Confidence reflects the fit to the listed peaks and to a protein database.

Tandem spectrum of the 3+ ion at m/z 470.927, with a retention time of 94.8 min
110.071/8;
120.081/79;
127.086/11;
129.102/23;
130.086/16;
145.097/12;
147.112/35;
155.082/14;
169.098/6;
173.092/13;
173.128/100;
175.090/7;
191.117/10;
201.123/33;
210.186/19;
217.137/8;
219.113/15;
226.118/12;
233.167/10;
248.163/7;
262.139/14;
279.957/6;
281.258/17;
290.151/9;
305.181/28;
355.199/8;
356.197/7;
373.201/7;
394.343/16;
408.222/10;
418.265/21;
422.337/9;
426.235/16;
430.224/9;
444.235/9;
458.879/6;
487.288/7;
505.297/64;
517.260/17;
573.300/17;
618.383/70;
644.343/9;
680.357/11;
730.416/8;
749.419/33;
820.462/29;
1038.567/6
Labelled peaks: 173.128 -> a2 | 120.081 -> Imm-F | 618.383 -> y6 | 505.297 -> y5 | 147.112 -> y1 | 749.419 -> y7 | 201.123 -> b2 | 820.462 -> y8 | 305.181 -> y3 | 129.102 -> y1-H2O | 418.265 -> y4 | 573.300 -> b6-H2O | 426.235 -> b5-H2O | 130.086 -> y1-NH3 | 219.113 -> int(AF) | 155.082 -> int(AT-H2O) | 173.092 -> int(AT) | 145.097 -> int(AT-CO) | 191.117 -> int(AF-CO) | 644.343 -> b7-H2O | 290.151 -> int(AFA) | 355.199 -> b4-H2O | 248.163 -> y2 | 487.288 -> y5-H2O | 373.201 -> b4 | 1038.567 -> y10
Proposed peptide: SIATAFAMLSLGTK
Conf.: confident
Mods: none; Formula: C63H107N15O19S; Monoisotopic mass: 1409.7588 Da; Bond coverage: 10 of 13; Specificity: one end was not made by the enzyme; Stretches of unproven order: S1-I2, A3-T4, A5-F6

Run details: Organism of origin: Homo sapiens. Sample details: material: hemodialysis membrane eluate; clinical group: end stage renal disease; treatment: hemodialysis; extract: chaotropic buffer elution; time: day 9; method: Orbitrap Exploris 480 with FAIMS. For digestion, trypsin was used. Fragmentation was carried out by HCD.